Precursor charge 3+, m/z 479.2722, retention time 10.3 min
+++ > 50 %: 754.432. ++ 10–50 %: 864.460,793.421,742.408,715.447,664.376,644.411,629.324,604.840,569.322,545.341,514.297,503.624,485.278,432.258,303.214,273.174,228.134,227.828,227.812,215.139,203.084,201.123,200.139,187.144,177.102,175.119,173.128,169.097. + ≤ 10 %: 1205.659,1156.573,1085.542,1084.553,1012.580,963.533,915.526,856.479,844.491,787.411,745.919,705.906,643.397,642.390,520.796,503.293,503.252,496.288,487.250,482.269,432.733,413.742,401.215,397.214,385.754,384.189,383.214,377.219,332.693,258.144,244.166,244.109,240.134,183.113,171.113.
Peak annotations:
175.12: y1
485.28: y8²⁺
520.80: y9²⁺
569.32: y10²⁺
604.84: y11²⁺
228.13: b2
200.14: a2
240.13: int APA
Candidate: NIAPAPLEDALRR
Posterior probability: 90%
Modified residues: none
Elemental formula: C62H106N20O19
Theoretical neutral mass: 1434.7943 Da
Error: +0.3 ppm
Observed mass: 1434.795 Da
Residues whose order the peaks leave open: N1-I2, P6-R12

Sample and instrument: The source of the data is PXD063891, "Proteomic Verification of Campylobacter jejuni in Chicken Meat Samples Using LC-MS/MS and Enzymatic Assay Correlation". Bacterial colonies isolated from retail chicken meat, screened with a chromogenic hippuricase assay for Campylobacter jejuni, were analysed by shotgun proteomics to verify species identity. Isolates with both positive and negative enzymatic results were included. Proteins were subjected to digestion with trypsin. Spectra were acquired on Orbitrap Exploris 240.